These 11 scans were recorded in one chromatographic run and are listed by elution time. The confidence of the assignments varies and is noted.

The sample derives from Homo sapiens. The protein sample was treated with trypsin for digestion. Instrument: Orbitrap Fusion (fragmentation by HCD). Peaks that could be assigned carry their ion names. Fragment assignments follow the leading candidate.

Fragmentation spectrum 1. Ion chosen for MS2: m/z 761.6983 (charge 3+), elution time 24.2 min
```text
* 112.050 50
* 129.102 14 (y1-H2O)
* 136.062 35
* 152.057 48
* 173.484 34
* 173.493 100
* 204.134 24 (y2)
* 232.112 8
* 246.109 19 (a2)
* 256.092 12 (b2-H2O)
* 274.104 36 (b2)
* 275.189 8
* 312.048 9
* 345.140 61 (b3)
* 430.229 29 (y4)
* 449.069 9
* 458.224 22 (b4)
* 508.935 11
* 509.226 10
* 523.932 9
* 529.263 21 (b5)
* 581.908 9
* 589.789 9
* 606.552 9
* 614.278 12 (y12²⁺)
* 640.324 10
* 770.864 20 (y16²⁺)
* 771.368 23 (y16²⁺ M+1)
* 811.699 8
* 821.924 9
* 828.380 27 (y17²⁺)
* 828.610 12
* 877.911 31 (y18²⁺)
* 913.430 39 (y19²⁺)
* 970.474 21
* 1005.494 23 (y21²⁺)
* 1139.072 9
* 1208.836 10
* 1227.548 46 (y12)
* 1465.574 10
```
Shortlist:
1) (+57.02)-SEALAVDGAGKPGAEEAQDPEGK (confidence 35%)

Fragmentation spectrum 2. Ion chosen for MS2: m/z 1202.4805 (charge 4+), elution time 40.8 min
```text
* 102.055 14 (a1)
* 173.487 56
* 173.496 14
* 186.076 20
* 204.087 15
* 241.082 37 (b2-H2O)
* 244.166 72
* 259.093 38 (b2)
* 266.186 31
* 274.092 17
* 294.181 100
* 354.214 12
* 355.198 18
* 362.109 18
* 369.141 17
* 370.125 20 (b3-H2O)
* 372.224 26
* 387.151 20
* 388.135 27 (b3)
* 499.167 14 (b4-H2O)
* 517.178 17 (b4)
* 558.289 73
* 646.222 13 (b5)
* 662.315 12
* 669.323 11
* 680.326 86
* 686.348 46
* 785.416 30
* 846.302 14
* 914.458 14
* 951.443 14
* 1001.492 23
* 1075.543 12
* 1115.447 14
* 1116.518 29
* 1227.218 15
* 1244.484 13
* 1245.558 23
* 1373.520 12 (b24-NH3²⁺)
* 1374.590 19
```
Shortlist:
1) EEEEEEDDDDDSKEPKSSAQLLEDWGM(+15.99)EDIDHVFSEEDYR with an M+1 precursor (confidence 35%)
2) EEEEEEDDDDDSKEPKSSAQ(+0.98)LLEDWGM(+15.99)EDIDHVFSEEDYR (confidence 20%)
The 1 Da shift has two readings: isotope or deamidation.

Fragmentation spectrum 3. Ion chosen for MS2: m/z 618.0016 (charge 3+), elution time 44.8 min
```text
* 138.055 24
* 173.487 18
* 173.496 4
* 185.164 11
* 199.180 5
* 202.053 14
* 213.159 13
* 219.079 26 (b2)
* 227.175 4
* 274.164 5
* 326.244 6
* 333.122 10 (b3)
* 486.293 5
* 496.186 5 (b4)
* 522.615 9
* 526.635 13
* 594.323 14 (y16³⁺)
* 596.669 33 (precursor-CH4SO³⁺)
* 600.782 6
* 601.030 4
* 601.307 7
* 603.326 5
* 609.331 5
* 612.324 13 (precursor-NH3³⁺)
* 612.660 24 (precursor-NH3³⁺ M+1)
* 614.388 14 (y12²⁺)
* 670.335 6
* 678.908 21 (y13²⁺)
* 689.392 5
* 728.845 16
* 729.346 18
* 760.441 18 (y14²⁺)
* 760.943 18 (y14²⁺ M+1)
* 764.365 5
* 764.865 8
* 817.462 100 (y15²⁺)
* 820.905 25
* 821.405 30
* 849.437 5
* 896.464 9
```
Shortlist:
1) AM(+15.99)NYEGSPIKVTLATLK (confidence 70%)

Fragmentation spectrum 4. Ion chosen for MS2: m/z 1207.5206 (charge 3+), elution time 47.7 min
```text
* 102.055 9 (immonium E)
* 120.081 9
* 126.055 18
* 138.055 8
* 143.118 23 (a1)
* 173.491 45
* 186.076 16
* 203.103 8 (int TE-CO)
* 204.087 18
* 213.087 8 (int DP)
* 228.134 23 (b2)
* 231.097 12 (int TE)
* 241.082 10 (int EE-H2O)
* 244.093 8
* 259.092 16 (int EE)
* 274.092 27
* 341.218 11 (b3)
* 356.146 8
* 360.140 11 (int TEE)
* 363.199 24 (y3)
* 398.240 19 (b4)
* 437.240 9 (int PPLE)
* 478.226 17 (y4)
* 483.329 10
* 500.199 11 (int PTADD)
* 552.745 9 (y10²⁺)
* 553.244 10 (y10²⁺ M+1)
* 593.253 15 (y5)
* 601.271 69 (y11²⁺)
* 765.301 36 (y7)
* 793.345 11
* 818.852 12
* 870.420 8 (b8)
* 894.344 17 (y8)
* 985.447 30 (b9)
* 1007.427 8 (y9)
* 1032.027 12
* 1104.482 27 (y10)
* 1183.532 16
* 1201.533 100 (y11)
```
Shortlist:
1) (+57.02)-LGLGIDEDDPTADDTSAAVTEEM(+15.99)PPLEGDDDTSR (confidence 40%)

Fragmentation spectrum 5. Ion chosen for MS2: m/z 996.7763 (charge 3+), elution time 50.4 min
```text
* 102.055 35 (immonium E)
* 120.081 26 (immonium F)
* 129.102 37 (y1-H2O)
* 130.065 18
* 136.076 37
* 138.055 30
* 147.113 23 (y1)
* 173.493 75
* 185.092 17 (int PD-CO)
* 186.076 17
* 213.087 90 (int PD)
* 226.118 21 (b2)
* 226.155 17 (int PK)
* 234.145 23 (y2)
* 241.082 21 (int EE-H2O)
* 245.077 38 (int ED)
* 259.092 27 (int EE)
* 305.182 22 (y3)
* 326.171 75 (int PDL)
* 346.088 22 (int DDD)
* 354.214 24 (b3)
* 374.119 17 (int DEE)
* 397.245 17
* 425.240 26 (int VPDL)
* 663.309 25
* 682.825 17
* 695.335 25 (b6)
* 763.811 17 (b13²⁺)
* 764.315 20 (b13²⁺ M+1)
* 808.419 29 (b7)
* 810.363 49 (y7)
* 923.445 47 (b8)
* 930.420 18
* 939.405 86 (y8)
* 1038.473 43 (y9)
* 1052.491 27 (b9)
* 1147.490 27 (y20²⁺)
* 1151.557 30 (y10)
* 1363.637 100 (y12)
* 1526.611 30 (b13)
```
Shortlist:
1) (+57.02)-APKPEDIDEEDDDVPDLVENFDEASK (confidence 65%)

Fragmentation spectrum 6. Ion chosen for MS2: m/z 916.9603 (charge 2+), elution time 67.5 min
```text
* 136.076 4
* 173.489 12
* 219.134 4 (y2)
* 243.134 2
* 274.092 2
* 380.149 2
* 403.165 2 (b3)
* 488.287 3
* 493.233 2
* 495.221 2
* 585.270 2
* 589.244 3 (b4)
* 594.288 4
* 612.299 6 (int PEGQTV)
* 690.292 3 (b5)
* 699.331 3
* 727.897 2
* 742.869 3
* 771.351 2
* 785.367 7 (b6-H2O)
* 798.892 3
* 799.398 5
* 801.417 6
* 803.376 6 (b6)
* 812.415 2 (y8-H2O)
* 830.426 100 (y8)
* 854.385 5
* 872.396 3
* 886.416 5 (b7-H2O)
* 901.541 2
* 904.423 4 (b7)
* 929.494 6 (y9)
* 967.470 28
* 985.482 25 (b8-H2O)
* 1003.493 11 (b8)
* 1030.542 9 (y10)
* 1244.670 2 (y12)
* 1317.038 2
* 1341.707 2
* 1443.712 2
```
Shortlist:
1) EC(+57.02)IWTITVPEGQTVSL (confidence 90%)

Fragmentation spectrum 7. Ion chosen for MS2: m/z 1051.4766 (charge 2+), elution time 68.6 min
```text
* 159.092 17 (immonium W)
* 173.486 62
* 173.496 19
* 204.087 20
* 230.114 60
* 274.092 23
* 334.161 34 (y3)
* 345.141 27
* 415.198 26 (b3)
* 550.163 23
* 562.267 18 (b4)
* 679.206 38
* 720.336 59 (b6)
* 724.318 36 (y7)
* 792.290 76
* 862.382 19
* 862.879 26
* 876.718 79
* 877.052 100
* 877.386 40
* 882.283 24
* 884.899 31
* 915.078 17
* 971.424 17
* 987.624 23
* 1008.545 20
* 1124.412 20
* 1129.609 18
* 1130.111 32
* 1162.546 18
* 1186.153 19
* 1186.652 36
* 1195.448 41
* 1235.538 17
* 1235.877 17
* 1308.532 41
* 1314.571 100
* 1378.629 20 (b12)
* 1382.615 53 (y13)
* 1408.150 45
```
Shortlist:
1) DIWFGTPEGEFVSM(+15.99)GVISD (confidence 90%)

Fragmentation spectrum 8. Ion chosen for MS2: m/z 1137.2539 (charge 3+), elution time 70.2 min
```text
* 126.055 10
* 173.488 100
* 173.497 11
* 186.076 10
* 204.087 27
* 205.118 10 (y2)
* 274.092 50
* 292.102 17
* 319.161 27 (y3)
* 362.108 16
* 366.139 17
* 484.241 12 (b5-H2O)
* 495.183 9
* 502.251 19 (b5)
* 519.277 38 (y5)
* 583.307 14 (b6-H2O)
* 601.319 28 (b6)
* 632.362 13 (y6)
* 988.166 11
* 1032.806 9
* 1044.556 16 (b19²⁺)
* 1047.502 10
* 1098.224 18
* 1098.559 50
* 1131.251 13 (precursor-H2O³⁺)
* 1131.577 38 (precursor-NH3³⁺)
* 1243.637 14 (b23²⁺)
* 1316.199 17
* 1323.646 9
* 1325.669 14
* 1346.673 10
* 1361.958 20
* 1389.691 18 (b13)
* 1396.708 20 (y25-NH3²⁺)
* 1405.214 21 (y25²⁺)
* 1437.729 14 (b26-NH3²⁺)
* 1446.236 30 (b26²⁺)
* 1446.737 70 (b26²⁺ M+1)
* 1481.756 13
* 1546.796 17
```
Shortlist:
1) LDSSVVPNTVTEFTITRLNPATEYEISLNSV (confidence 90%)

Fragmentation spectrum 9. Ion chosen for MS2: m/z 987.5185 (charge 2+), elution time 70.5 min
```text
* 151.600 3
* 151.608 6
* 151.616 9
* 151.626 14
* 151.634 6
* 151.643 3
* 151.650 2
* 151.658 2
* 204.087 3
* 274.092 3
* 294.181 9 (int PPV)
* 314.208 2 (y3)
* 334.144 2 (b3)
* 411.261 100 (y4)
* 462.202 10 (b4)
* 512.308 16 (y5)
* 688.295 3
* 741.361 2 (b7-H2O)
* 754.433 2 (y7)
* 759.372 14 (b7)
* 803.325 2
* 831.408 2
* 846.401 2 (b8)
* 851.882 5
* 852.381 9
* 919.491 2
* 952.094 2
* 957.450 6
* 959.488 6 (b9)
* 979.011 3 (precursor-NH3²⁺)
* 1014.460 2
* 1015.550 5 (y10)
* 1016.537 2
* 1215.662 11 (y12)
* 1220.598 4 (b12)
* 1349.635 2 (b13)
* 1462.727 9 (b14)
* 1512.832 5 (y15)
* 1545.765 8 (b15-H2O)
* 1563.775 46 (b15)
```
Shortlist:
1) M(+15.99)SVQPTVSLGGFEITPPVV (confidence 99%)

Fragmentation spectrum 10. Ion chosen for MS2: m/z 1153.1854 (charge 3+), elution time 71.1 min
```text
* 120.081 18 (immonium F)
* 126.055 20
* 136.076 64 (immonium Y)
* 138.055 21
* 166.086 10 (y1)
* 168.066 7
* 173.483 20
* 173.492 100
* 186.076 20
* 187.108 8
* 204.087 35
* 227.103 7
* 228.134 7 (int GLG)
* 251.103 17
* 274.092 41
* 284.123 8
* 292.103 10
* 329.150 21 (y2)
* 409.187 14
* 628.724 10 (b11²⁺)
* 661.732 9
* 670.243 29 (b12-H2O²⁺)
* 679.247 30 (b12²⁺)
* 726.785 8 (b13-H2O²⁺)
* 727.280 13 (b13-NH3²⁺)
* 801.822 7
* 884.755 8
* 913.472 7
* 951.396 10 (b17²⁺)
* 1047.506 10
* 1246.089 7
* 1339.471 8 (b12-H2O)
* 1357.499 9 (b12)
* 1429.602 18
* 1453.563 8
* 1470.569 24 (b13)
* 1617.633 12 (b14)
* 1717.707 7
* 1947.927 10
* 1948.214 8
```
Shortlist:
1) HDSEQDNSDNNTIFVQGLGENVTIESVADYF (confidence 60%)

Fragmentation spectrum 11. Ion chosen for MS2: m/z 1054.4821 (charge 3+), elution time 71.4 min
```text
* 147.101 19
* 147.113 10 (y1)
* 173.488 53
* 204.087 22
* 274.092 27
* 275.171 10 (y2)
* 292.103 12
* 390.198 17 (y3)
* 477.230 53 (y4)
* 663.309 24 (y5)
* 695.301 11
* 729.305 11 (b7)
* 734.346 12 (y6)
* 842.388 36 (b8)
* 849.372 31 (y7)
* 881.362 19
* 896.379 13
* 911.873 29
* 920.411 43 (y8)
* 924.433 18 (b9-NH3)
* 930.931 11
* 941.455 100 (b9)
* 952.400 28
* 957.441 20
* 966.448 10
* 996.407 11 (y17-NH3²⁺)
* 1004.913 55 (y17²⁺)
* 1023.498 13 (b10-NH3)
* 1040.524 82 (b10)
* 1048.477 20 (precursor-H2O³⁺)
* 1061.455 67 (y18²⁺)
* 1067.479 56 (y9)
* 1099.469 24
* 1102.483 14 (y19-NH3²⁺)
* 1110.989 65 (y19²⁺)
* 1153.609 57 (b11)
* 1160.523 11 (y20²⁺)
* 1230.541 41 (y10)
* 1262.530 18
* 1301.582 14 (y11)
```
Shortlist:
1) GELENADLVVLW(+31.99)TDGDTAYFADAWSDQK (confidence 65%)